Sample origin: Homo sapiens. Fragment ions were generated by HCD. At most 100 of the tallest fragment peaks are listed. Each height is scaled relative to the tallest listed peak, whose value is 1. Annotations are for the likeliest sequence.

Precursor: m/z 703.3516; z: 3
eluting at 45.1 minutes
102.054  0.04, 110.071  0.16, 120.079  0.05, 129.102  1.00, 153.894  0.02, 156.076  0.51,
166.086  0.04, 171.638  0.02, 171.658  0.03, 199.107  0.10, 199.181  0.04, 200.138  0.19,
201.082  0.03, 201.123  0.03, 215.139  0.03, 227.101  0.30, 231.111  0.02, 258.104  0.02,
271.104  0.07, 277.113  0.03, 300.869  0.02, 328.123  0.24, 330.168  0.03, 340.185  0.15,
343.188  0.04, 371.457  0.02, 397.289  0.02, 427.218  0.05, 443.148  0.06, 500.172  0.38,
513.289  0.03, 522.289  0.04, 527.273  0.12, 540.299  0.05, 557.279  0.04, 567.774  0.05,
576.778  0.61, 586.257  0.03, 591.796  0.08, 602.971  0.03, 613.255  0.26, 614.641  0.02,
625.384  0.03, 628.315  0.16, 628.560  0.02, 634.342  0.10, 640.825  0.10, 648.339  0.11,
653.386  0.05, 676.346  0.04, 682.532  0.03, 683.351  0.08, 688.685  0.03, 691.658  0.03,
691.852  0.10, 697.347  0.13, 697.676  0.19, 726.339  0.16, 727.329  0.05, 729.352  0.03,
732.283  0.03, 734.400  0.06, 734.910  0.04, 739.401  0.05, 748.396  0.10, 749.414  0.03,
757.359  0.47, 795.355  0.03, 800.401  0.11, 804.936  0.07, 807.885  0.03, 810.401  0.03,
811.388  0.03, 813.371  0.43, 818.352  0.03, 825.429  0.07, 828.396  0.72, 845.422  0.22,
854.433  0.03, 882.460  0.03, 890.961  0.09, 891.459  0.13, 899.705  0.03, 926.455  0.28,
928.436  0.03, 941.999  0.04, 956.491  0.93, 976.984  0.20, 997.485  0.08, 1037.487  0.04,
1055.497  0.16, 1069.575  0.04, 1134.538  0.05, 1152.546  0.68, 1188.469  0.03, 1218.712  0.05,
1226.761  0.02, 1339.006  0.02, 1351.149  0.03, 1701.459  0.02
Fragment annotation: 102.05 -> Imm-E, 110.07 -> Imm-H, 156.08 -> y(1), 199.11 -> internal PE-CO, 200.14 -> internal AK, 201.12 -> internal LS, 227.10 -> internal PE, 271.10 -> y(2), 328.12 -> y(3), 340.19 -> internal PEL, 343.19 -> b(2), 427.22 -> internal PELS, 443.15 -> y(4), 500.17 -> y(5), 527.27 -> b(9)^2+, 540.30 -> internal PELSL, 557.28 -> b(4), 567.77 -> y(11)-H2O^2+, 576.78 -> y(11)^2+, 591.80 -> b(10)^2+, 613.26 -> y(6), 628.32 -> b(5), 640.83 -> y(12)^2+, 648.34 -> b(11)^2+, 653.39 -> internal PELSLL, 676.35 -> y(13)^2+, 691.85 -> b(12)^2+, 697.35 -> prec-H2O^3+, 697.68 -> prec-NH3^3+, 726.34 -> y(7), 748.40 -> b(13)^2+, 757.36 -> b(6), 795.36 -> y(8)-H2O, 800.40 -> a(7), 804.94 -> b(14)^2+, 813.37 -> y(8), 828.40 -> b(7), 890.96 -> b(16)^2+, 891.46 -> b(16)^2+ M+1, 926.46 -> y(9), 956.49 -> b(8), 976.98 -> b(18)^2+, 1037.49 -> y(10)-H2O, 1055.50 -> y(10), 1134.54 -> y(11)-H2O, 1152.55 -> y(11)
Top candidate: WRDVAEAKPELSLLGDGDH
Reliability: very strong
Next best: none in contention
Bonds covered: 16 of 18
Protein match: Isoamyl acetate-hydrolyzing esterase 1 homolog (IAH1, Q2TAA2)
Location: 230-248
Order taken from the database: W1-R2, D3-V4